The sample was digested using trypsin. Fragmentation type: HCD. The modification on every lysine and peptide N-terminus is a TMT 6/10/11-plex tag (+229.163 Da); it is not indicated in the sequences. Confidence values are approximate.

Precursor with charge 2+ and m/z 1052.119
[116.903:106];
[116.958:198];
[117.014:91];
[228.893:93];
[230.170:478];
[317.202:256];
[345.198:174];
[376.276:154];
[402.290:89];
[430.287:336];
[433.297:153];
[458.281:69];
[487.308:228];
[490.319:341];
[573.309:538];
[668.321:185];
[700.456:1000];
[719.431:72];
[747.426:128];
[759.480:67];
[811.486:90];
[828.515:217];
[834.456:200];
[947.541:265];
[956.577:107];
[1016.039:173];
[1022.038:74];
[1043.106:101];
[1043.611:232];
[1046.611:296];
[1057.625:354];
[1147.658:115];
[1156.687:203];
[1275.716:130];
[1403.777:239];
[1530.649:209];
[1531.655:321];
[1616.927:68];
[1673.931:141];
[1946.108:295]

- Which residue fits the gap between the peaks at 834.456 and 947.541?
  Taking the difference yields 113.085, in agreement with leucine or isoleucine (L/I), residue mass 113.084.

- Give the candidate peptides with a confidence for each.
  1. SIGPYSLVTQQPLGGK | 99%

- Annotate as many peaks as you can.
  y1 376.276, y2 433.297, y3 490.319, y5 700.456, y6 828.515, y7 956.577, y8 1057.625, y9 1156.687, y13 1616.927, y14 1673.931, b1 317.202, b2 430.287, b3 487.308, b5 747.426, b6 834.456, b7 947.541, b8 1046.611, b9 1147.658, b10 1275.716, b11 1403.777, y6-NH3 811.486, a2 402.290, a5 719.431, parent-H2O++ 1043.106, parent-NH3++ 1043.611, whole tag 230.170

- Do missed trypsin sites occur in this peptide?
  No missed sites.